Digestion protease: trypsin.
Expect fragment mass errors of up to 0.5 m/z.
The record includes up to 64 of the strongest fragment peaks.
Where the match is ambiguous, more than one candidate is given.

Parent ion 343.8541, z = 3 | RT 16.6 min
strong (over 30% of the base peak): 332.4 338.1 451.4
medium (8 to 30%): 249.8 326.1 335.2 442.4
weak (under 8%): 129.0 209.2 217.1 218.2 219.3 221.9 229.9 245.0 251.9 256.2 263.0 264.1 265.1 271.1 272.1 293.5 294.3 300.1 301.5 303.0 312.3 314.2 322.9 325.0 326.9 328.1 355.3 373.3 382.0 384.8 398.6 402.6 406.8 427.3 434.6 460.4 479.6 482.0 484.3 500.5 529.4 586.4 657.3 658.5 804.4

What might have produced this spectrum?
1. KPFAGSSHAK (0.99)

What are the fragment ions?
{"218.2": "y2", "442.4": "y4", "529.4": "y5", "586.4": "y6", "451.4": "y9++", "373.3": "b3", "484.3": "b5-NH3"}

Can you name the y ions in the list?
y2, y4, y5, y6 and y9.

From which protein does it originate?
Small ribosomal subunit protein uS12y (RPS23B, P49201), residues 38 to 47.

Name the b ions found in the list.
b3.

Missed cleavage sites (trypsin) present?
There are none.